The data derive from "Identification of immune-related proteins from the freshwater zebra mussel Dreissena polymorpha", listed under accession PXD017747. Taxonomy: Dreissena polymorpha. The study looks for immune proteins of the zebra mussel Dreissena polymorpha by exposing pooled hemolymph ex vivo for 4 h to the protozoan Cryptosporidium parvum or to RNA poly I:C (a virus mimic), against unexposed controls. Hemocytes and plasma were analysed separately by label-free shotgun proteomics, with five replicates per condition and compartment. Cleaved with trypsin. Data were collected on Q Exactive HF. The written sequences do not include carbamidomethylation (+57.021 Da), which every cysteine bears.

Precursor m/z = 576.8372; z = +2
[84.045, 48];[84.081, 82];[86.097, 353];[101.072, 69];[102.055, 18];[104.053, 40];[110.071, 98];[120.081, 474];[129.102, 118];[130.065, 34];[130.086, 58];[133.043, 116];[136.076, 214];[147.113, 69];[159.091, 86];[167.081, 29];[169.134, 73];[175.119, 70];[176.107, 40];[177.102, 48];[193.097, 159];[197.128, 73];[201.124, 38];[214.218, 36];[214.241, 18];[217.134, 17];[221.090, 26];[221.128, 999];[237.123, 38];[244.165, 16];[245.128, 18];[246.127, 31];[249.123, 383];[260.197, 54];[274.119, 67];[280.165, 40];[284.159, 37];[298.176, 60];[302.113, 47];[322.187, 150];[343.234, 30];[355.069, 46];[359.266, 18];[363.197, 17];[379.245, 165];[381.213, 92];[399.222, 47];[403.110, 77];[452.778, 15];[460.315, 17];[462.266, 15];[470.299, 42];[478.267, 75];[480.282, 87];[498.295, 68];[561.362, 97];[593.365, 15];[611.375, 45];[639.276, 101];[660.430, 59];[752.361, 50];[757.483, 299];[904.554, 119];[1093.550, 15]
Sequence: TFFPVTTVLK
Conf.: 99%
PTMs: none
Formula: C57H89N11O14
Theoretical neutral mass: 1151.6590 Da
Backbone bonds with an ion: 8 of 9
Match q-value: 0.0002
Protein: beta-N-acetylhexosaminidase (DPMN_001001, A0A9D4MGY9)
Protein positions: 360-369
Neutral mass: 1151.660 Da
Order not fixed by the main ion series: T1-F2
Matched peaks: 84.081: immonium K-NH3; 86.097: immonium L/I; 120.081: immonium F; 129.102: y1-H2O; 130.086: y1-NH3; 147.113: y1; 169.134: internal-PV-CO; 197.128: internal-PV; 201.124: internal-VT; 217.134: internal-FP-CO; 221.128: a2; 245.128: internal-FP; 249.123: b2; 260.197: y2; 280.165: internal-PVT-H2O; 298.176: internal-PVT; 359.266: y3; 379.245: y7^2; 399.222: internal-PVTT; 452.778: y8^2; 460.315: y4; 498.295: internal-PVTTV; 561.362: y5; 611.375: internal-PVTTVL; 660.430: y6; 757.483: y7; 904.554: y8